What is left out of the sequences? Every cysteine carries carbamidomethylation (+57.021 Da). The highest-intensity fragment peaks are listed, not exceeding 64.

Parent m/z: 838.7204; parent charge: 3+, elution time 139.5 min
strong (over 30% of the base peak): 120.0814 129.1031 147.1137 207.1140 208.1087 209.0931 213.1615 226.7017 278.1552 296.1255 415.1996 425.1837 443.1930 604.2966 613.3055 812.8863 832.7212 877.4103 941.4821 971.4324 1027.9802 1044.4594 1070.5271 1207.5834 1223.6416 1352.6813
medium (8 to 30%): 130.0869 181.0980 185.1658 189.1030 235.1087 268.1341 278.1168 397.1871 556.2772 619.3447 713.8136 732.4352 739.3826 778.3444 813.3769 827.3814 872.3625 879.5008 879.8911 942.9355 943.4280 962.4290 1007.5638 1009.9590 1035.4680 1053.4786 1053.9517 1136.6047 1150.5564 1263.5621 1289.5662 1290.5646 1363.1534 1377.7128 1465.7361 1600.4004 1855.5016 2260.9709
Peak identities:
120.0814 immonium F
129.1031 y1-H2O
130.0869 y1-NH3
147.1137 y1
207.1140 int(SF-CO)
208.1087 b2-H2O
209.0931 b2-NH3
235.1087 int(SF)
278.1552 y2
296.1255 b3-NH3
443.1930 b4-NH3
556.2772 b5-NH3
604.2966 y10^2
613.3055 b6-NH3
713.8136 b13-H2O^2
739.3826 y6
778.3444 b14-H2O^2
812.8863 y14^2
832.7212 p-H2O^3
877.4103 y15^2
879.8911 b16-NH3^2
941.4821 y8
942.9355 y16^2
962.4290 y17-H2O^2
971.4324 y17^2
1009.9590 b18-H2O^2
1027.9802 y18^2
1053.9517 b19-NH3^2
1070.5271 y9
1207.5834 y10
1289.5662 b12-H2O
1290.5646 b12-NH3
Sequence: QPSFLGMESCGIHETTFNSIMK
Probability: 99%
Modified residues: only the fixed ones
Theoretical neutral mass: 2513.1389 Da
Explained intensity: 61%
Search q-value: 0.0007
Termini: one end was not made by the enzyme
Residues the ladder does not order: Q1-F4, S9-I12, F17-I20

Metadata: Sampled organism(s): Homo sapiens. Conditions of this sample: strain: HEK293T; material: nuclear extract; extract: pull-down with biotinylated G4-containing core promoter DNA; treatment: vehicle (DMSO). Proteins were cut into peptides with trypsin. Spectra were recorded on Orbitrap Exploris 480 using HCD fragmentation.